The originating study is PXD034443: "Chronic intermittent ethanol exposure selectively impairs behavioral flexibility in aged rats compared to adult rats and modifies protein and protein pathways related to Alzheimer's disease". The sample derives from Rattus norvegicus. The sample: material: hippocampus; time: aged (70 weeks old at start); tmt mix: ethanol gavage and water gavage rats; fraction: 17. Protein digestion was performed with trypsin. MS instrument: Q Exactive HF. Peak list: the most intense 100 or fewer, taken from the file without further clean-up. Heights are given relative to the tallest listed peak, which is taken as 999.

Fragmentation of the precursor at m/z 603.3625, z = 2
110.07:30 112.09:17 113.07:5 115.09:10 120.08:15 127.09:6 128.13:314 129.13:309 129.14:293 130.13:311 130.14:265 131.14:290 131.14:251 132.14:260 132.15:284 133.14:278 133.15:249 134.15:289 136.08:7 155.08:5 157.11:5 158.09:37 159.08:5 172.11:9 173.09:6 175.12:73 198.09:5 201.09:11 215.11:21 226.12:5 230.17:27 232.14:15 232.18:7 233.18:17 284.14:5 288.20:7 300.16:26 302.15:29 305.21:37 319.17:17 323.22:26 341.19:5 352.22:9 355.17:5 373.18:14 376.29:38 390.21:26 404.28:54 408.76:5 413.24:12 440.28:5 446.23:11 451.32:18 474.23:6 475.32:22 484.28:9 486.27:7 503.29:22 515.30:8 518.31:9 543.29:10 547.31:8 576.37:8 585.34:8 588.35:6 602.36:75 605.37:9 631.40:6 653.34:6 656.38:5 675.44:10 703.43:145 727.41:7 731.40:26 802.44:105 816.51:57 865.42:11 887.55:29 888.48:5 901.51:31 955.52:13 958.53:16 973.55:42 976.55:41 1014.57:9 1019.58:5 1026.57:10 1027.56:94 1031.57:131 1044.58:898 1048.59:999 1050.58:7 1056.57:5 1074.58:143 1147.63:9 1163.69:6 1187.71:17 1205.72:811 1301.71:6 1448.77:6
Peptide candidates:
1) [+304.2071]-VAEVLASGR, confident, 99%
Intensity explained: 63%
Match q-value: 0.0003
Order taken from the database: E3-V4
Matched peaks: 1205.72 (precursor), 128.13 (reporter), 130.13 (reporter), 129.13 (reporter), 129.14 (reporter), 131.14 (reporter), 134.15 (reporter), 132.15 (reporter), 133.14 (reporter), 130.14 (reporter), 132.14 (reporter), 131.14 (reporter), 133.15 (reporter), 703.43 (b4), 802.44 (y8), 175.12 (y1), 816.51 (b5), 404.28 (b1), 376.29 (a1), 305.21 (whole tag), 158.09 (y1-NH3), 887.55 (b6), 302.15 (y3-NH3), 390.21 (y4), 731.40 (y7), 503.29 (y5), 475.32 (b2), 215.11 (y2-NH3), 319.17 (y3), 112.09 (imm(R-NH3)), 232.14 (y2), 373.18 (y4-NH3), 675.44 (a4), 576.37 (a3), 585.34 (y6-NH3), 486.27 (y5-NH3), 157.11 (y1-H2O)